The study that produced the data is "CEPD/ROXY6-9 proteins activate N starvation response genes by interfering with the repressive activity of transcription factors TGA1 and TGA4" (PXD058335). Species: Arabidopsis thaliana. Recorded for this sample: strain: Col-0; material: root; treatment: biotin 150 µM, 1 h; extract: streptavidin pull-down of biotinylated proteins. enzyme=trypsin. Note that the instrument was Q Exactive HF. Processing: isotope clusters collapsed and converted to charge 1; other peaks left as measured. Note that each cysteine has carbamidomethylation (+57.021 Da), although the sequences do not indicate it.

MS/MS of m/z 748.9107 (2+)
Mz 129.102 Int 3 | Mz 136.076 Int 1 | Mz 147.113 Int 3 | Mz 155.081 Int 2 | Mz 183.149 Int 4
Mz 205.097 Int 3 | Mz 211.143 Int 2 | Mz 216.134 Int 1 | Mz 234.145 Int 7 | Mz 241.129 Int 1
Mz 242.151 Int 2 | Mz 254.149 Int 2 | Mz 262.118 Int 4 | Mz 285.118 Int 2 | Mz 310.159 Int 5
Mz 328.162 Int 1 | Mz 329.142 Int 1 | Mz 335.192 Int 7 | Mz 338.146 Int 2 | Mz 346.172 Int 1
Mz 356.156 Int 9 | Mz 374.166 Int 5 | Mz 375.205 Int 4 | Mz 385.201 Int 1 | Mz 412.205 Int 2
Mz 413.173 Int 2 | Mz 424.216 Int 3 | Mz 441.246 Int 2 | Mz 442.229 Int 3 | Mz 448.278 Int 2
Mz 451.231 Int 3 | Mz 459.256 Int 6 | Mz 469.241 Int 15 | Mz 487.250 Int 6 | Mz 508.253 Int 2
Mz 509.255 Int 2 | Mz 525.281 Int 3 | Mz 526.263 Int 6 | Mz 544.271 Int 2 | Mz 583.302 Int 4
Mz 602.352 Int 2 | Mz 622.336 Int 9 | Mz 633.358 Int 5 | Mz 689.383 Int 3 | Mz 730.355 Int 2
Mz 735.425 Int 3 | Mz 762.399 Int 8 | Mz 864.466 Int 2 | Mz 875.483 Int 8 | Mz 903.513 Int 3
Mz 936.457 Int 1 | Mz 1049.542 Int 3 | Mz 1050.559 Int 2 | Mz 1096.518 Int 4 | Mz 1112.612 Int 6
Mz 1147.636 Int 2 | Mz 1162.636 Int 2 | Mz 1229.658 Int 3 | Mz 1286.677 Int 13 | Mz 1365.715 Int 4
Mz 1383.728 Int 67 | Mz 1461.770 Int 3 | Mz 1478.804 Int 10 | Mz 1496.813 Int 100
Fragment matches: y_1+ +K 147.11 | y_2+ +S 234.15 | y_3+ +T 335.19 | y_4+ +L 448.28 | y_6+ +GQ 633.36 | y_7+ +E 762.40 | y_8+ +I 875.48 | y_9+ +K[Biotin] 1229.66 | y_10+ +G 1286.68 | y_11+ +P 1383.73 | b_2+ +LP 211.14 | b_4+ +GK[Biotin] 622.34 | b_5+ +I 735.43 | b_6+ +E 864.47 | b_8+ +GQ 1049.54 | b_8++ 525.28 | b_9+ +L 1162.64 | y_1-H2O+ 129.10 | y_2-H2O+ 216.13 | y_11-H2O+ 1365.72 | a_2+ 183.15 | prec+ 1496.81 | int PGK[Biotin] 509.26
Shortlist:
- LPGK[Biotin]IEGQLTSK, probable, 90%
Chemical formula: C66H113N17O20S; Theoretical neutral mass: 1495.8068 Da; Error: -0.0 ppm; Explained intensity: 65%; Bonds covered: 10 of 11; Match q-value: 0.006; Observed mass: 1495.807 Da; Order not fixed by the main ion series: G7-Q8